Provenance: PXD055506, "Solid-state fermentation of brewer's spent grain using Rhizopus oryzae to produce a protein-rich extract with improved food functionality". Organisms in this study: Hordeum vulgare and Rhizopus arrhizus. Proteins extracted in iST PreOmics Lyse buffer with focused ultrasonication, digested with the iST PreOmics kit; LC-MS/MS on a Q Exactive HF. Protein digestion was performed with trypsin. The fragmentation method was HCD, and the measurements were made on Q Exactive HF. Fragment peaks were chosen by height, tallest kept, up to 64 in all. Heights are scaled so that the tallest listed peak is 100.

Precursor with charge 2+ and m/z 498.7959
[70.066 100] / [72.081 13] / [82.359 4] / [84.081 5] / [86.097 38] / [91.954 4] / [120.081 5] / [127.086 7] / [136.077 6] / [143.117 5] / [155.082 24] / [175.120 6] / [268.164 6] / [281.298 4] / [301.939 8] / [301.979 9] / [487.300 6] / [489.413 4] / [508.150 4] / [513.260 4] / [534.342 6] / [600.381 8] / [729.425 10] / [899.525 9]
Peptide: PGLELVNVR
Chance of being right: 0.99
Runners-up: none
Mods: none
Calculated mass: 995.5764 Da
Explained intensity: 77%
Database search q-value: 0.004
Cleavage: one end was not made by the enzyme
Annotation:
[70.066 100] Imm-P / [72.081 13] Imm-V / [82.359 4] n/a / [84.081 5] n/a / [86.097 38] Imm-L/I / [91.954 4] n/a / [120.081 5] n/a / [127.086 7] a(2) / [136.077 6] n/a / [143.117 5] n/a / [155.082 24] b(2) / [175.120 6] y(1) / [268.164 6] b(3) / [281.298 4] n/a / [301.939 8] n/a / [301.979 9] n/a / [487.300 6] y(4) / [489.413 4] n/a / [508.150 4] n/a / [513.260 4] n/a / [534.342 6] n/a / [600.381 8] y(5) / [729.425 10] y(6) / [899.525 9] y(8)